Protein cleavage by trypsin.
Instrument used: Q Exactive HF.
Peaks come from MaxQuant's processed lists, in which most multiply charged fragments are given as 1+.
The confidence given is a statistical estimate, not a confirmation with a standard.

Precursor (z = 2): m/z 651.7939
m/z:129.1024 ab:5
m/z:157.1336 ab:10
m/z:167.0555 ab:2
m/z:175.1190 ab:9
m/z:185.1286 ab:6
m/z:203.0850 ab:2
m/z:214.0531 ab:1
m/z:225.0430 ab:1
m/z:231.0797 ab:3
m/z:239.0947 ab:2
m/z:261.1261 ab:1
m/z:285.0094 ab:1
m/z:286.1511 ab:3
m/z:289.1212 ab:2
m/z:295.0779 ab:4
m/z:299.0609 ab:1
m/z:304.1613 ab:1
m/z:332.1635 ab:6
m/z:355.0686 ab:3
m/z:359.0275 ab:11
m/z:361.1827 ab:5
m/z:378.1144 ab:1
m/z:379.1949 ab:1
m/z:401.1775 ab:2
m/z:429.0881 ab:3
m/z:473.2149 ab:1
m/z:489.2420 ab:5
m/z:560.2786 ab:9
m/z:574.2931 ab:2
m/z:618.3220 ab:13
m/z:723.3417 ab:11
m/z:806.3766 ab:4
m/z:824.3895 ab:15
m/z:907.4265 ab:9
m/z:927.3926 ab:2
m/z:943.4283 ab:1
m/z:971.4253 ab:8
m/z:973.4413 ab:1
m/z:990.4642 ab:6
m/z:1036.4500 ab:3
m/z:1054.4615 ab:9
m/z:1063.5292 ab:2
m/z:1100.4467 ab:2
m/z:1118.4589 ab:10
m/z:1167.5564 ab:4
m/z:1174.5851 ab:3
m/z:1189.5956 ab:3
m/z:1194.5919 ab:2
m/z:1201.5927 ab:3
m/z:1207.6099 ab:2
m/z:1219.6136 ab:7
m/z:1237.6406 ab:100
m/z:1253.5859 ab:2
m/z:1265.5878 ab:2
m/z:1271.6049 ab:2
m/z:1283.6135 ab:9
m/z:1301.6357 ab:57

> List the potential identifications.
AIM(+15.99)M(+15.99)TYAQGER (very strong, 99%)

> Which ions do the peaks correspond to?
a2 157.1336, y1 175.1190, b2 185.1286, y2-H2O 286.1511, y2 304.1613, b3 332.1635, y3 361.1827, y4 489.2420, y5 560.2786, y6 723.3417, y7-H2O 806.3766, y7 824.3895, y8-CH4SO 907.4265, y8 971.4253, y9-CH4SO 1054.4615, y9-H2O 1100.4467, y9 1118.4589